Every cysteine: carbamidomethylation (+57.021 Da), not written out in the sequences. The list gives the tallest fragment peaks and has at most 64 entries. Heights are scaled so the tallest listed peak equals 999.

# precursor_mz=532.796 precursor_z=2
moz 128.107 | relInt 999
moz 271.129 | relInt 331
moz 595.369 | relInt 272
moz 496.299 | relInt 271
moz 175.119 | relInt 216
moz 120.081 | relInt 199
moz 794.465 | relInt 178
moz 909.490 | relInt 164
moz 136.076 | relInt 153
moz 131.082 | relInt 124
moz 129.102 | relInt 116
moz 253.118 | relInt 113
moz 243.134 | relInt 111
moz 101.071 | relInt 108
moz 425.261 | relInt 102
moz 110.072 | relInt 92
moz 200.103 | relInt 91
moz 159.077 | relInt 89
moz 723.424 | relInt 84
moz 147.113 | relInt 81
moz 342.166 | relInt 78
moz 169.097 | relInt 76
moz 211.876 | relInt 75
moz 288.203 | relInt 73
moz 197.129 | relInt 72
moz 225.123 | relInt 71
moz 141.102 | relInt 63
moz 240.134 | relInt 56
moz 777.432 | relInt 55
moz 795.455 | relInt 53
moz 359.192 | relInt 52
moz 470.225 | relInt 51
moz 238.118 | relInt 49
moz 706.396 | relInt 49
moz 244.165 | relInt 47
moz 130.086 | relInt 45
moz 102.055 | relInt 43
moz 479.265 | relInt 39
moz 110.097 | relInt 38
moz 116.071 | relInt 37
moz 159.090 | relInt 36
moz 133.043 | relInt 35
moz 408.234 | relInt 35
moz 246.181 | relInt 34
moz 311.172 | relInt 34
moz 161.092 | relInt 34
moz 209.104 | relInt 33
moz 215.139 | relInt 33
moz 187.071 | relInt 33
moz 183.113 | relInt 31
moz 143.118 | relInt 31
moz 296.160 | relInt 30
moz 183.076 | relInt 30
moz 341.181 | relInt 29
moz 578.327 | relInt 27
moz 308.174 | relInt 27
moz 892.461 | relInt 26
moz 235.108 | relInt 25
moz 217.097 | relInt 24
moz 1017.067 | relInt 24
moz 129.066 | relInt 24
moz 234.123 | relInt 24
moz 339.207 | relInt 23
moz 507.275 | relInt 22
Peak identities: 101.071 -> Imm-Q, 110.072 -> Imm-H, 128.107 -> a1, 159.077 -> internal DA-CO, 175.119 -> y1, 187.071 -> internal DA, 200.103 -> internal AQ, 209.104 -> internal AH, 243.134 -> a2, 253.118 -> b2-H2O, 271.129 -> b2, 288.203 -> y2, 308.174 -> internal VAH, 342.166 -> b3, 408.234 -> y3-NH3, 425.261 -> y3, 470.225 -> b4, 496.299 -> y4, 595.369 -> y5, 706.396 -> y6-NH3, 723.424 -> y6, 777.432 -> y7-NH3, 794.465 -> y7, 892.461 -> y8-NH3, 909.490 -> y8
Peptide: (+42.01)-LDAQVAHLR
How sure: highly likely, 90%
Alternatives: n/a
Mods: acetylation on the N-terminus
Calculated monoisotopic mass: 1063.5774 Da
Residues whose order the peaks leave open: none

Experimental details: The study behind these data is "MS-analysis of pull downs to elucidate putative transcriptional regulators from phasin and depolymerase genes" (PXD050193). Source organism: Cupriavidus necator H16. Recorded for this sample: strain: Re2058/pCB113 (derived from H16); material: promoter pull-down eluate from crude protein extract; medium: mineral salts medium with canola oil and urea; treatment: promoter DNA pull-down. Proteolysis was carried out with trypsin. Mass spectrometer: Q Exactive HF. Where isotope peaks gave a fragment's charge, it was converted to its singly charged m/z.